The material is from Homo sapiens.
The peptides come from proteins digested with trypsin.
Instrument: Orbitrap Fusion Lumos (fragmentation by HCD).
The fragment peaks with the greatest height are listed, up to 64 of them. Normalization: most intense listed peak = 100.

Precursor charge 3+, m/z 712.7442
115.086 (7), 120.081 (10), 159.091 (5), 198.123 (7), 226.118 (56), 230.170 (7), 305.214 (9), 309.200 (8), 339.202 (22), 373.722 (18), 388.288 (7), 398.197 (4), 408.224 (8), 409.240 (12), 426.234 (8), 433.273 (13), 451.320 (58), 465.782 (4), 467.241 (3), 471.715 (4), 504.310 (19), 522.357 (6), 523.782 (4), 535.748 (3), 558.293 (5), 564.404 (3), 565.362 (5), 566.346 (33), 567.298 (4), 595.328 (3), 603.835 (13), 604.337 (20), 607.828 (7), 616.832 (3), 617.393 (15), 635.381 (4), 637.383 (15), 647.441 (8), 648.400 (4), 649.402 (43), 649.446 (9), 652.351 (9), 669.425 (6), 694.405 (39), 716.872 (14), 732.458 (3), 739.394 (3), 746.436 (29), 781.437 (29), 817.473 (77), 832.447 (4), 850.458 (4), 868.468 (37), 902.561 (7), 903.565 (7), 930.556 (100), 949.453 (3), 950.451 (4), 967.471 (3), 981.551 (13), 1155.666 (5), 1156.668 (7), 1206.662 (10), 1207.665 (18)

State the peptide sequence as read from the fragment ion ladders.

At charge 3+, a precursor m/z of 712.7442 gives a neutral mass of 2135.211 Da.

y series from the C-terminal end, starting value H2O + H+ (19.018):
y1 451.320: +432.302 = K(+304.21)
y2 566.346: +115.026 = D
y3 637.383: +71.037 = A
y4 694.405: +57.022 = G
y5 781.437: +87.032 = S
y6 868.468: +87.031 = S
y7 981.551: +113.083 = L/I
y9 1206.662: +225.111 = a mass that would fit P + Q
Remaining mass between the last y ion and MH+: 929.56 = residues not identified by this step

b series | from N-terminus | start H+ (1.007):
b1 433.273: +432.266 = Q with the terminal +304.21
b2 504.310: +71.037 = A
b3 617.393: +113.083 = L/I
b4 746.436: +129.043 = E
b5 817.473: +71.037 = A
b6 930.556: +113.083 = L/I
b8 1155.666: +225.110 = a mass that would fit P + Q

Partial sequence: [TMTpro]-QALEAL{225.110}LSSGADK[TMTpro]. Leu and Ile weigh the same, so both are written L.

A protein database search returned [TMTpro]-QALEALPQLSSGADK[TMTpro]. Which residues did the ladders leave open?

Gap 225.110 -> PQ (225.111)
The peptide's calculated mass is 2135.208 Da.

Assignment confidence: secure, 99%
Labelled peaks: 451.320 is y(1); 566.346 is y(2); 637.383 is y(3); 694.405 is y(4); 781.437 is y(5); 868.468 is y(6); 981.551 is y(7); 1206.662 is y(9); 603.835 is y(9) 2+; 433.273 is b(1); 504.310 is b(2); 617.393 is b(3); 746.436 is b(4); 817.473 is b(5); 930.556 is b(6); 1155.666 is b(8); 850.458 is y(6)-H2O; 595.328 is y(9)-NH3 2+; 902.561 is a(6); 198.123 is PQ-CO internal; 226.118 is PQ internal; 339.202 is LPQ internal; 426.234 is PQLS internal; 305.214 is intact tag; 903.565 is a(6) isotope; 1156.668 is b(8) isotope